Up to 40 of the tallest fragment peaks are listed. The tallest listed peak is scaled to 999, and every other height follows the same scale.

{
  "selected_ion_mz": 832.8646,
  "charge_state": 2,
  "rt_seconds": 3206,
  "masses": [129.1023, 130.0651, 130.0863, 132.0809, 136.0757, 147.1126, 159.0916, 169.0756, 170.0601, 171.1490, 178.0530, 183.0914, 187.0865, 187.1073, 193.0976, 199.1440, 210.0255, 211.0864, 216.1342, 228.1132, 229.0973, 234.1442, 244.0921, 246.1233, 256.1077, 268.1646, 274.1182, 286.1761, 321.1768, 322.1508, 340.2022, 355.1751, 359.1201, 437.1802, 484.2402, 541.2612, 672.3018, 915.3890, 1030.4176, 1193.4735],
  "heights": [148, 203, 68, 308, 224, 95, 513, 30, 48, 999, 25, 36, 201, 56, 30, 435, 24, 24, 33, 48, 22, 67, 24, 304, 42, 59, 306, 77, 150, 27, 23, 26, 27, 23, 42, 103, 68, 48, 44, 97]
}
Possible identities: {"VVSWYDNEMGYSSK": 0.99}
Modified residues: none | Elemental formula: C74H105N17O25S | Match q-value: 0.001 | Order not fixed by the main ion series: N7-E8
Identified fragments: a2 171.15, W immonium 159.09, b2 199.14, internal SW 274.12, internal SW-CO 246.12, Y immonium 136.08, y3 321.18, y1-H2O 129.10, y5 541.26, y10 1193.47, y1 147.11, b3 286.18, y6 672.30, y1-NH3 130.09, y2 234.14, b3-H2O 268.16, internal VS 187.11, y8 915.39, y9 1030.42, internal SW-H2O 256.11, y4 484.24, y2-H2O 216.13, internal DNE 359.12, internal NE 244.09, internal SWY 437.18

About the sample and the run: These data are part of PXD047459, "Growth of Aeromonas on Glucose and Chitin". Species listed for the study: Aeromonas bestiarum and Aeromonas rivuli. Two Aeromonas strains found in drinking water distribution systems were grown in biological triplicate shake flasks on M9 minimal medium with either glucose or amorphous chitin as the sole carbon (and, for chitin, nitrogen) source. Cell pellets and culture supernatants (secretome) were harvested at the growth plateau and analysed by label-free quantitative shotgun proteomics. The aim was to find the enzymes, transporters and pathways used to degrade and use chitin. Recorded for this sample: strain: DSM 13956; material: culture supernatant (secretome); medium: M9 minimal medium with amorphous chitin 0.5 g/L. Enzymatic digestion was performed using trypsin. These are HCD spectra acquired on Q Exactive HF.